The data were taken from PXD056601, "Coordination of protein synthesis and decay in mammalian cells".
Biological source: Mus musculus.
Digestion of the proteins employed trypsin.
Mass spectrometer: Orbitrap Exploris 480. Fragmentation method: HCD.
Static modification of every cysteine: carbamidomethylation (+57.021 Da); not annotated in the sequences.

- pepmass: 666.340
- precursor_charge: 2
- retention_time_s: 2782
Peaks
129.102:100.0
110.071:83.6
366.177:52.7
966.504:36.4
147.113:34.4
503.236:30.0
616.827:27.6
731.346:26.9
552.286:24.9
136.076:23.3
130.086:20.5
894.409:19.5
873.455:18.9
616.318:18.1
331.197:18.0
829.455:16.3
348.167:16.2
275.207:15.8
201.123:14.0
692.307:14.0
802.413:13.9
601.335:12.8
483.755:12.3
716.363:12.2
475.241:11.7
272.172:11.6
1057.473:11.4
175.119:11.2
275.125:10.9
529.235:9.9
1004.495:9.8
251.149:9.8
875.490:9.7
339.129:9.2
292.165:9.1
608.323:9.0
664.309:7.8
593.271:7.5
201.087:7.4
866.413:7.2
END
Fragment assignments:
- y1-H2O+, 129.102
- imm(H), 110.071
- b3+, 366.177
- y7+, 966.504
- y1+, 147.113
- b4+, 503.236
- b6+, 731.346
- y8++, 552.286
- imm(Y), 136.076
- y1-NH3+, 130.086
- b7+, 894.409
- b5+, 616.318
- b3-H2O+, 348.167
- y2+, 275.207
- a2+, 201.123
- y4+, 601.335
- y7++, 483.755
- y5+, 716.363
- y7-NH3++, 475.241
- b8+, 1057.473
- int(HH), 275.125
- b8++, 529.235
- int(IH), 251.149
- int(YK), 292.165
- a7+, 866.413
Suggested sequence: DIHHIDYYKK - 99%
Formula: C62H90N16O17 | Monoisotopic mass: 1330.6670 Da | Share of listed intensity explained: 76% | Bond coverage: 8 of 9 | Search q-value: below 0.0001 | Species: Mus musculus | Residues the ladder does not order: D1-I2